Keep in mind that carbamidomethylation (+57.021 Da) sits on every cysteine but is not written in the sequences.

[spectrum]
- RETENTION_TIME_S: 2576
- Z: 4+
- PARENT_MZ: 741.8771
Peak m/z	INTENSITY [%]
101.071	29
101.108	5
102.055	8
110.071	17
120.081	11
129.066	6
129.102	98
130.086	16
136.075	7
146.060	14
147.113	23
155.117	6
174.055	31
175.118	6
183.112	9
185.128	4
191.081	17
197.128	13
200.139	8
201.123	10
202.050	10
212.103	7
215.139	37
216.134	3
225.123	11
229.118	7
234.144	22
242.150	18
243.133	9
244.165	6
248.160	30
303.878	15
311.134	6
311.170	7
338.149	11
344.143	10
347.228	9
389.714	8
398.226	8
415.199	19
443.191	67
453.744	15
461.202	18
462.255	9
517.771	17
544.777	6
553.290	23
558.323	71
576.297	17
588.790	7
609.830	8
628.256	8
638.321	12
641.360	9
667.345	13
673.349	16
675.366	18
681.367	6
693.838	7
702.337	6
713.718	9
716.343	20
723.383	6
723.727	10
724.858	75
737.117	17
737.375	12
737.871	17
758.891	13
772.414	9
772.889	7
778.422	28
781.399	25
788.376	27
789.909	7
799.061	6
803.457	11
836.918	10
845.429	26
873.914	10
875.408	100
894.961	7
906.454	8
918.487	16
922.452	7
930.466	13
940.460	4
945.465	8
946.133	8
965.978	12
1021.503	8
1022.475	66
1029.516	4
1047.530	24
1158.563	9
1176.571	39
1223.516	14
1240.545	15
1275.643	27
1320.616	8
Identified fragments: y1 +K 147.113, y2 +S 234.144, y3 +L 347.228, y4 +S(+27.99) 462.255, y5 +N 576.297, y6 +V 675.366, y7 +K 803.457, y8 +D 918.487, y9 +E 1047.530, y10 +E 1176.571, y10++ 588.790, y11 +V 1275.643, y11++ 638.321, y13++ +LQ 758.891, y15++ +DD 873.914, y16++ +L 930.466, y17++ +A 965.978, y21+++ 799.061, y24+++ +LQE 922.452, y25+++ +A 946.133, b2 +KA 200.139, b6 641.360, b7 +H 778.422, b7++ 389.714, b8++ +Q 453.744, b9++ +Q 517.771, b10++ +A 553.290, b11++ +L 609.830, b12++ +D 667.345, b13++ +D 724.858, b14++ +L 781.399, b15++ +Q 845.429, b16++ +V 894.961, y1-H2O 129.102, y1-NH3 130.086, y2-H2O 216.134, y9-H2O 1029.516, y10-H2O 1158.563, y12-NH3++ 693.838, y18-NH3++ 1021.503, b2-NH3 183.112, b10-NH3++ 544.777, b13-NH3++ 716.343, b14-NH3++ 772.889, b15-NH3++ 836.918, a1 101.108, p-H2O++++ 737.375, AL internal 185.128, LS internal 201.123, LD internal 229.118, LQ internal 242.150, LDD internal 344.143, immonium Q 101.071, immonium E 102.055, immonium H 110.071
Potential peptides: {"KALQEAHQQALDDLQVEEDKVNS(+27.99)LSK": 0.90}
PTMs: formylation on S23
Chemical formula: C125H206N36O47
Calculated mass: 2963.4836 Da
Mass error: -1.5 ppm
Intensity explained: 52%
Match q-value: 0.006
Source protein: Myosin-6 (MYH6, P13533)
Taxon: Homo sapiens
Precursor neutral mass: 2963.479 Da

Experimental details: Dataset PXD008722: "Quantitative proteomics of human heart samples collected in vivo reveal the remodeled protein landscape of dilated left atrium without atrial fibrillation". Sample from Homo sapiens. Conditions of this sample: material: right atrium biopsy; clinical group: mitral valve regurgitation; fraction: 3. Enzyme used for proteolysis: trypsin. Instrument and fragmentation method: Q Exactive, HCD.